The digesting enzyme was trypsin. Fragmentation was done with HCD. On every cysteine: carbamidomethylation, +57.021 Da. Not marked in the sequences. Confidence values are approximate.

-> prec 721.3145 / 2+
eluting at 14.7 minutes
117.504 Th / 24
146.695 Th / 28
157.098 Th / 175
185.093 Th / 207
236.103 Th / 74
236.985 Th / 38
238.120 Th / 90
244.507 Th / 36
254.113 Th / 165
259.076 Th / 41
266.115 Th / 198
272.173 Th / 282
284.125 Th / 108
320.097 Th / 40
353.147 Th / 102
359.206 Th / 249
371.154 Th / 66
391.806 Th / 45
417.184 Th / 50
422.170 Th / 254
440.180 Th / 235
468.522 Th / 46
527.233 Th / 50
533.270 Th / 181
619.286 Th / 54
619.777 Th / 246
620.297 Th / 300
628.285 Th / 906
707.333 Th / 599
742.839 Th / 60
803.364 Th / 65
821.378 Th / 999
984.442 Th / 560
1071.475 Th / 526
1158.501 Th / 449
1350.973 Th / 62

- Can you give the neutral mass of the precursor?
  Applying (m/z − 1.00728) × 2 yields 1440.614 Da.

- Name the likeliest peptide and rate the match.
  * [Acetyl]-GSPSSYNSSSSSPR 99%

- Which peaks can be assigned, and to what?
  internal SP-CO at 157.098, internal SP at 185.093, b3-H2O at 266.115, y2 at 272.173, b3 at 284.125, b4-H2O at 353.147, y3 at 359.206, b4 at 371.154, b5-H2O at 440.180, y10-H2O 2+ at 527.233, y5 at 533.270, y12-NH3 2+ at 619.777, y6 at 620.297, y12 2+ at 628.285, y7 at 707.333, y8-H2O at 803.364, y8 at 821.378, y9 at 984.442, y10 at 1071.475, y11 at 1158.501

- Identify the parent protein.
  Epsin-3 (EPN3, Q9H201), residues 181 to 194.

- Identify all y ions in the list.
  y2, y3, y5, y6, y7, y8, y9, y10, y11 and y12.